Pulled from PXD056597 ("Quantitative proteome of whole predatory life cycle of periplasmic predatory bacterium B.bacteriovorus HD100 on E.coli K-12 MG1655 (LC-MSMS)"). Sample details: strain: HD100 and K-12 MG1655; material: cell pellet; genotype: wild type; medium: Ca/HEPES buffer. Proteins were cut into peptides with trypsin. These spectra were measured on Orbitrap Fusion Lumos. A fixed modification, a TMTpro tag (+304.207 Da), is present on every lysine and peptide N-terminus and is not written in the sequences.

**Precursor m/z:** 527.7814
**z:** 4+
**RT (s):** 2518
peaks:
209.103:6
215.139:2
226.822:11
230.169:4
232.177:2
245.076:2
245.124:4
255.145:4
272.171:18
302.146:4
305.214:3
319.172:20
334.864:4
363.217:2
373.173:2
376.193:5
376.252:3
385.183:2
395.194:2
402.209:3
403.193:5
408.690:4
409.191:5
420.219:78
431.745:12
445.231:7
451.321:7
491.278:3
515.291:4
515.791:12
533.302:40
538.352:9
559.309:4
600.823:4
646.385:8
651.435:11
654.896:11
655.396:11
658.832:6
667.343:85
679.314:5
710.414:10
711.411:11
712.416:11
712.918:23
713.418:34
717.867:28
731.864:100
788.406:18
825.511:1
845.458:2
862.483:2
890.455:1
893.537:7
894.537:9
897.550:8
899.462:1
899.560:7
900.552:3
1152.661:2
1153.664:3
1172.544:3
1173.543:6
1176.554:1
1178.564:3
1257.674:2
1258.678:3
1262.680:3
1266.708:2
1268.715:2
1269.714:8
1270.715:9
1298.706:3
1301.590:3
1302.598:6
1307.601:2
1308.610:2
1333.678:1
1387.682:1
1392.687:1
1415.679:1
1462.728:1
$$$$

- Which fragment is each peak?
  internal IT	215.139
internal DE	245.076
y2-NH3	245.124
y3-NH3	302.146
cleaved tag	305.214
y3	319.172
b3 2+	363.217
y4-H2O	402.209
y4-NH3	403.193
y4	420.219
b4 2+	431.745
b9 3+	445.231
y5-H2O	515.291
b6 2+	515.791
y5	533.302
b7 2+	559.309
b8-H2O 2+	600.823
y6	646.385
b9-NH3 2+	658.832
b9 2+	667.343
b10 2+	731.864
b11 2+	788.406
b4-NH3	845.458
b4	862.483
y8	890.455
b9	1333.678
b10	1462.728

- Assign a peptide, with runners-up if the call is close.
  TYRHPASTDELITGSR
Match confidence: very high

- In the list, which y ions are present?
  y3, y4, y5, y6 and y8.

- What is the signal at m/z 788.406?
  The signal at m/z 788.406 corresponds to b11 2+, namely the first 11 residues (TYRHPASTDEL), charge 2+.

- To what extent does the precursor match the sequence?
  The calculated m/z comes out at 527.7818, for an error of -0.8 ppm.

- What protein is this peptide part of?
  Lipoprotein (Bd3070, Q6MIS8), residues 29 to 44.